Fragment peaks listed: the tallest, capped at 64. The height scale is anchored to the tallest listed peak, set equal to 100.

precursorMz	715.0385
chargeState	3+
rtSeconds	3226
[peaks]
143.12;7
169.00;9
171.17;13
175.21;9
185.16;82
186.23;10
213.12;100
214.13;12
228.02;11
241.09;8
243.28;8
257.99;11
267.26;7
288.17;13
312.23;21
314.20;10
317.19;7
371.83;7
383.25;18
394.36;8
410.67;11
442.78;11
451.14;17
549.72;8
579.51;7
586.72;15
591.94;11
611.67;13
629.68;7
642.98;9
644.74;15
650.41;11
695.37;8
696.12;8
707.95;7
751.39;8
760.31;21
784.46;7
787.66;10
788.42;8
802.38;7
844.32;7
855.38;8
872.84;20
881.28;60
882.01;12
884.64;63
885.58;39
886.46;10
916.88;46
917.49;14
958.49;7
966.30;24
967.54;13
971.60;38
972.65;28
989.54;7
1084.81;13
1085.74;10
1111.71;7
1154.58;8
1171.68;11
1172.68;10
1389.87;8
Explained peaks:
* 175.21 = y1
* 288.17 = y2
* 451.14 = y3
* 579.51 = y4
* 650.41 = y5
* 787.66 = y6
* 394.36 = y6++
* 884.64 = y7
* 442.78 = y7++
* 971.60 = y8
* 1084.81 = y9
* 1171.68 = y10
* 1389.87 = y12
* 695.37 = y12++
* 760.31 = y13++
* 549.72 = y14+++
* 881.28 = y16++
* 916.88 = y17++
* 611.67 = y17+++
* 966.30 = y18++
* 213.12 = b2
* 312.23 = b3
* 383.25 = b4
* 642.98 = y11-H2O++
* 185.16 = a2
* 586.72 = b12++ or y10++
* 1154.58 = b12-H2O or y10-NH3
* 885.58 = y7 iso1
* 972.65 = y8 iso1
* 1085.74 = y9 iso1
Proposed sequence: VIVAGGQESMSLSPHAQYLR (high, 99%)
Mods: none | Precursor mass error: +2.1 ppm | Matched intensity: 69% | Cleavages seen: 16 of 19 | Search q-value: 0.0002

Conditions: The sample was sourced from Methylorubrum extorquens PA1. Sample conditions: strain: PA1; material: bacterial cells. enzyme=trypsin. Instrument and fragmentation method: Orbitrap Fusion, HCD. Fragments were measured at unit resolution, so match them within 0.5 m/z.